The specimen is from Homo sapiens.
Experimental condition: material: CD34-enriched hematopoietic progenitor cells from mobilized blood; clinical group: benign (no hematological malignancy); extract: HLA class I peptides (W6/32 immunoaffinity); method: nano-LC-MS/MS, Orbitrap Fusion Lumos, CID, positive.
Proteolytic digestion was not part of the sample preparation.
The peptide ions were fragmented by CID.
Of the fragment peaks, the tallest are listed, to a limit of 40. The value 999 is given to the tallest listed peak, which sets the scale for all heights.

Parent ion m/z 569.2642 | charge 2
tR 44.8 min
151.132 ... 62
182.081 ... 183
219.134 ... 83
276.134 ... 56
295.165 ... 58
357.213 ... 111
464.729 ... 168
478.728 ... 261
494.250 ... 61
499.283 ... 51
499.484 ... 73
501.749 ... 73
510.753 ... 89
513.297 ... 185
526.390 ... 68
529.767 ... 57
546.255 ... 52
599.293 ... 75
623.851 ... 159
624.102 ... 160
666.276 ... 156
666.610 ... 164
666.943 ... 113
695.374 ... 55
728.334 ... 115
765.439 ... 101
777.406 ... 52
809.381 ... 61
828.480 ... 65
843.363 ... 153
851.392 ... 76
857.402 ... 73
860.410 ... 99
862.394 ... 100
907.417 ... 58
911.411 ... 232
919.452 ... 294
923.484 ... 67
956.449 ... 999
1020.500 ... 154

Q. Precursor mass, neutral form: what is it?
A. The expression (m/z − 1.00728) × 2 evaluates to 1136.514 Da.

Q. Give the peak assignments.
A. y1 at 182.081 | y2 at 295.165 | y7 at 862.394 | b2 at 276.134 | b5 at 599.293 | b6 at 728.334 | b7 at 843.363 | b8 at 956.449 | b8^2 at 478.728

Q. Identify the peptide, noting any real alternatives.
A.
* FQSHVEDLY, probability 0.99

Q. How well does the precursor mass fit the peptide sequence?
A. The calculated m/z comes out at 569.2642, for an error of 0.0 ppm.

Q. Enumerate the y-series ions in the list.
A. y1, y2 and y7.

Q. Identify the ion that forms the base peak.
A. The peak at m/z 956.449 is assigned to b8, which represents the first 8 residues (FQSHVEDL), charge 1+.

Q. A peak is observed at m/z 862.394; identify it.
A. The m/z 862.394 peak is y7, meaning the last 7 residues (SHVEDLY), charge 1+.